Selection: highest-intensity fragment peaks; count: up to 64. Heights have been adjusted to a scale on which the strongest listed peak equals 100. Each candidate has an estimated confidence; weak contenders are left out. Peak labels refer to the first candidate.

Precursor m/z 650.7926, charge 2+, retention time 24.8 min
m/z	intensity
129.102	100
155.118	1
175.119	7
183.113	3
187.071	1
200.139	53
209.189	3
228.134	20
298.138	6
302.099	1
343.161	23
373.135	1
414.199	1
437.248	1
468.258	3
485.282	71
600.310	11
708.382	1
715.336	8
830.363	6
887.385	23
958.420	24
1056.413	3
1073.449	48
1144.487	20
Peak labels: 175.119 = y1 +R; 485.282 = y4 +PNV; 600.310 = y5 +D; 715.336 = y6 +D; 830.363 = y7 +D; 887.385 = y8 +G; 958.420 = y9 +A; 1073.449 = y10 +D; 1144.487 = y11 +A; 228.134 = b2 +[Carbamidomethyl]-VA; 343.161 = b3 +D; 414.199 = b4 +A; 468.258 = y4-NH3; 1056.413 = y10-NH3; 129.102 = a1; 200.139 = a2; 187.071 = AD internal
Assignment: [Carbamidomethyl]-VADAGDDDPNVR 70% or another sequence or form 30%
Precursor neutral mass: 1299.571 Da

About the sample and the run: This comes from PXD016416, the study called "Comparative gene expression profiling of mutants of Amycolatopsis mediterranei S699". Source organism: Amycolatopsis mediterranei S699. Recorded for this sample: material: cells. Digestion: trypsin. Run on Q Exactive.